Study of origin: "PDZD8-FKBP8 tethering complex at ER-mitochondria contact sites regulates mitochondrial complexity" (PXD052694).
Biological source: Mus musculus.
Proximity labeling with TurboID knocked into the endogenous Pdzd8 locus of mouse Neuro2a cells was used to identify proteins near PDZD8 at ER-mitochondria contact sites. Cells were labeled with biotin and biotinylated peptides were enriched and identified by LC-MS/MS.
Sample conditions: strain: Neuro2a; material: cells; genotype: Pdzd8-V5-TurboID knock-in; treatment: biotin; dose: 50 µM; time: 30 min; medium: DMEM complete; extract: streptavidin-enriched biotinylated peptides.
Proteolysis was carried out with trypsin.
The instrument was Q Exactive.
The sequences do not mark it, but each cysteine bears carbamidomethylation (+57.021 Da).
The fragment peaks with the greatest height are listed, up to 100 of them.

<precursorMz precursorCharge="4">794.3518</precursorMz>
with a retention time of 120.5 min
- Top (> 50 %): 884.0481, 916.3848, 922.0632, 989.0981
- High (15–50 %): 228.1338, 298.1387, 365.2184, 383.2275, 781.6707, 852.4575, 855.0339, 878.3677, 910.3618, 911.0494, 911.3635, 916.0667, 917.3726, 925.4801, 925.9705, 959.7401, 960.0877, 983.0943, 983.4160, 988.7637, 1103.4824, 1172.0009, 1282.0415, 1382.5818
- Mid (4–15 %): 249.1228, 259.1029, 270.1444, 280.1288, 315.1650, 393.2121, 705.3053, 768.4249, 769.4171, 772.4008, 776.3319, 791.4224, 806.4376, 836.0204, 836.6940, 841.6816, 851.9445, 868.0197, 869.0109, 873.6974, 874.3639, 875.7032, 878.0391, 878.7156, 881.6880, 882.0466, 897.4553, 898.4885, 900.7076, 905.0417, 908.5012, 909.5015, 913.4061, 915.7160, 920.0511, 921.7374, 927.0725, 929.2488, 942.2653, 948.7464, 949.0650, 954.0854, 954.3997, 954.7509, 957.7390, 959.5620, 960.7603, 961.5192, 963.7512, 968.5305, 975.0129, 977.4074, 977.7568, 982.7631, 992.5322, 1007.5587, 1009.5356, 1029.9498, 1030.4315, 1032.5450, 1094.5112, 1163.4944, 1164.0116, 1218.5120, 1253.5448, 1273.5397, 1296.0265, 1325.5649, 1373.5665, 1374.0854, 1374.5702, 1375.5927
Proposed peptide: not identified
Neutral mass: 3173.378 Da